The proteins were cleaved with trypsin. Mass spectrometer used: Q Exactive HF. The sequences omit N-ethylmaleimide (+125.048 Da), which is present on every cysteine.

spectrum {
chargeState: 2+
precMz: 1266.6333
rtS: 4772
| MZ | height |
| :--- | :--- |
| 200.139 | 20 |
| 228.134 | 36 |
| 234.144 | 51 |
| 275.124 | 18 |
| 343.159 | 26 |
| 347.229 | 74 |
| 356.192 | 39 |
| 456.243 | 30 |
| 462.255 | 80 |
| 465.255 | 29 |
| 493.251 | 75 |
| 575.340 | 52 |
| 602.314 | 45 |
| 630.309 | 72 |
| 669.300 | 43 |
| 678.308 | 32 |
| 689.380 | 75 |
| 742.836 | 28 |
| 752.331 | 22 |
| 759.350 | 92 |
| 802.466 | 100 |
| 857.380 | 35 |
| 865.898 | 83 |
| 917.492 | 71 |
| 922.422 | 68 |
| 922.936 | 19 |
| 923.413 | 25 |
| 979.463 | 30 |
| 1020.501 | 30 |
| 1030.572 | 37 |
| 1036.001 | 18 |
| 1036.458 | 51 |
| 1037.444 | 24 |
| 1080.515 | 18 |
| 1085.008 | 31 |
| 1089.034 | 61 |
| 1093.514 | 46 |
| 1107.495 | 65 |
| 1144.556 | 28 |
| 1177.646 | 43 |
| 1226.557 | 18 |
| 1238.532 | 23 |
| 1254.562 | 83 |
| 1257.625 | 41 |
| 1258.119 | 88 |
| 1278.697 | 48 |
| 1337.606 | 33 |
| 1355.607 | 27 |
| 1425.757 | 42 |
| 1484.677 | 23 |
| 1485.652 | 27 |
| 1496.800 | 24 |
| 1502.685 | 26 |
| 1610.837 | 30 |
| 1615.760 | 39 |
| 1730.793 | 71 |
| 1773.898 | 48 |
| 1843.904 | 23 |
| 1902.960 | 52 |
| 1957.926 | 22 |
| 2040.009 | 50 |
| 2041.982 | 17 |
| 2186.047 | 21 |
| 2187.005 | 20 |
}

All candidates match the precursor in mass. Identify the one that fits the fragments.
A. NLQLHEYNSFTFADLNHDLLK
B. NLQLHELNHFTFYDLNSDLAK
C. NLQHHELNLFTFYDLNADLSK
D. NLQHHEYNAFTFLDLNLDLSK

Answer: D

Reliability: 0.99
Marked peaks: a2 (200.14); b2 (228.13); y2 (234.14); internal HH (275.12); internal DLN (343.16); y3 (347.23); b3 (356.19); internal LDLN (456.24); y4 (462.26); a4 (465.26); b4 (493.25); y5 (575.34); a5 (602.31); b5 (630.31); b11-H2O++ (669.30); b11++ (678.31); y6 (689.38); b12-H2O++ (742.84); b6 (759.35); y7 (802.47); b14-NH3++ (857.38); b14++ (865.90); y8 (917.49); b7 (922.42); b16++ (979.46); y17++ (1020.50); y9 (1030.57); b17++ (1036.00); b8 (1036.46); y18-NH3++ (1080.52); b18-NH3++ (1085.01); y18++ (1089.03); b18++ (1093.51); b9 (1107.50); y19-NH3++ (1144.56); y10 (1177.65); b10 (1254.56); parent-H2O++ (1257.63); parent-NH3++ (1258.12); y11 (1278.70); b11-H2O (1337.61); b11 (1355.61); y12 (1425.76); b12-H2O (1484.68); b12-NH3 (1485.65); y13 (1496.80); b12 (1502.69); y14 (1610.84); b13 (1615.76); b14 (1730.79); y15 (1773.90); y16 (1902.96); b16 (1957.93); y17 (2040.01); b18 (2186.05)